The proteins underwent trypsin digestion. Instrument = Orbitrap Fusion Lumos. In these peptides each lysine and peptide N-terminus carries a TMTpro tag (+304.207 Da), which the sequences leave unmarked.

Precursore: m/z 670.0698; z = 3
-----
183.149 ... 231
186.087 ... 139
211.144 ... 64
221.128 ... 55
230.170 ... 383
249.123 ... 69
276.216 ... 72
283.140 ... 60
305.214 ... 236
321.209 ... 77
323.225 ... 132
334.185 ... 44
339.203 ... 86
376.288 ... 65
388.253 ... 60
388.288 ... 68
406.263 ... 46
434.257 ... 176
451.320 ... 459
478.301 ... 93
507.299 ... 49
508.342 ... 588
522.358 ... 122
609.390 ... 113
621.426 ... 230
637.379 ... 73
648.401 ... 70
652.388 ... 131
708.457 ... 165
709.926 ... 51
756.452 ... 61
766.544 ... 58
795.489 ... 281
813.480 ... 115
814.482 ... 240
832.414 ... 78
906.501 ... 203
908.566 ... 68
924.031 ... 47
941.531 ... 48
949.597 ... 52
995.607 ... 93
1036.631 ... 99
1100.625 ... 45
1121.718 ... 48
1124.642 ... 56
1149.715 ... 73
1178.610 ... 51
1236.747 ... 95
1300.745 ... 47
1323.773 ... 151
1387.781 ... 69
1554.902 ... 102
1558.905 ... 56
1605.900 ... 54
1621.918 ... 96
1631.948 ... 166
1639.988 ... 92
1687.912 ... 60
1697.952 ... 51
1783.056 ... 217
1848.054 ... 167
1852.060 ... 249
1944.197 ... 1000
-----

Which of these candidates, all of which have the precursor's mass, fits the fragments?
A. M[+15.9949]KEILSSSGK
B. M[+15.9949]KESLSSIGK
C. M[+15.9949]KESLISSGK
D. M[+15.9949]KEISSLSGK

B, which is M[+15.9949]KESLSSIGK. The b and y ions that match come to 5 for A, 12 for B, 8 for C and 8 for D.

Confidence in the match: confident, 99%
Labelled peaks: 305.214 intact tag | 451.320 y1 | 507.299 b3++ | 508.342 y2 | 621.426 y3 | 708.457 y4 | 795.489 y5 | 908.566 y6 | 949.597 b3-CH4SO | 995.607 y7 | 1036.631 b4-CH4SO | 1100.625 b4 | 1124.642 y8 | 1149.715 b5-CH4SO | 1236.747 b6-CH4SO | 1300.745 b6 | 1323.773 b7-CH4SO | 1387.781 b7